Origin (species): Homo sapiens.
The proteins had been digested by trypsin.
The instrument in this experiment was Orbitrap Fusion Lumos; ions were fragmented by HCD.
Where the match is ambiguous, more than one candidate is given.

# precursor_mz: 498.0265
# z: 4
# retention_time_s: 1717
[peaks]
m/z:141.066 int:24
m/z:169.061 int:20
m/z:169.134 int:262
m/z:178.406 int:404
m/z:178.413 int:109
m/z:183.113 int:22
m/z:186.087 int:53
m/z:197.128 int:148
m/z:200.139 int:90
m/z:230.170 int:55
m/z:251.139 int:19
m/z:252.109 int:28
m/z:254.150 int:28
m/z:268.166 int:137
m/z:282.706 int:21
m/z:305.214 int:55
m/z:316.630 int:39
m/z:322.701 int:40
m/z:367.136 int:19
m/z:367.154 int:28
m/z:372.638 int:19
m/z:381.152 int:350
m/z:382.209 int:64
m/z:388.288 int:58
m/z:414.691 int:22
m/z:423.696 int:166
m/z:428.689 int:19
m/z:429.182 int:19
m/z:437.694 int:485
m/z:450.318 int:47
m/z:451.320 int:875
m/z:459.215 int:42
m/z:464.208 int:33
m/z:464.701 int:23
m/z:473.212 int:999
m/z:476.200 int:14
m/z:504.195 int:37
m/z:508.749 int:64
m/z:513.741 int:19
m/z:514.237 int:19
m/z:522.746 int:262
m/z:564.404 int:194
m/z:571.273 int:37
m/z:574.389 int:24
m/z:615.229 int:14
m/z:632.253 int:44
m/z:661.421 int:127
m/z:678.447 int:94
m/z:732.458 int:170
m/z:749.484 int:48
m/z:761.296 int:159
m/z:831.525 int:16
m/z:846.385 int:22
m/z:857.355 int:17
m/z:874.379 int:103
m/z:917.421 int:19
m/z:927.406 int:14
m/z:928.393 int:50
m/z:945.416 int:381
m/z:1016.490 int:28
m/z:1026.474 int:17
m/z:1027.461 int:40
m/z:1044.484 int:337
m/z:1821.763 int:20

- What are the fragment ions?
  451.320 y1 +K(tmtpro), 564.404 y2 +L, 282.706 y2 2+, 678.447 y3 +N, 749.484 y4 +A, 252.109 b2 +NH, 367.136 b3 +D, 504.195 b4 +H, 632.253 b5 +Q, 316.630 b5 2+, 761.296 b6 +E, 381.152 b6 2+, 874.379 b7 +I, 437.694 b7 2+, 945.416 b8 +A, 473.212 b8 2+, 1044.484 b9 +V, 522.746 b9 2+, 571.273 b10 2+ +P, 661.421 y3-NH3, 732.458 y4-NH3, 831.525 y5-NH3, 615.229 b5-NH3, 372.638 b6-NH3 2+, 857.355 b7-NH3, 428.689 b7-H2O 2+, 429.182 b7-NH3 2+, 927.406 b8-H2O, 928.393 b8-NH3, 464.208 b8-H2O 2+, 464.701 b8-NH3 2+, 1026.474 b9-H2O, 1027.461 b9-NH3, 513.741 b9-H2O 2+, 514.237 b9-NH3 2+, 476.200 a4, 846.385 a7, 917.421 a8, 1016.490 a9, 169.134 internal VP-CO, 186.087 internal AN, 197.128 internal VP, 268.166 internal AVP, 382.209 internal PVAN, 305.214 cleaved tag

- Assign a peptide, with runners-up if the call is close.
  NHDHQEIAVPVANLK(tmtpro) - confident

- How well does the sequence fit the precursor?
  The expected m/z is 498.0264, making the error +0.2 ppm.

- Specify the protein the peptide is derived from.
  Nucleoplasmin-3 (NPM3, O75607), residues 88 to 102.

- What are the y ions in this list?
  y1, y2, y3 and y4.

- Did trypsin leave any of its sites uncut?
  None present.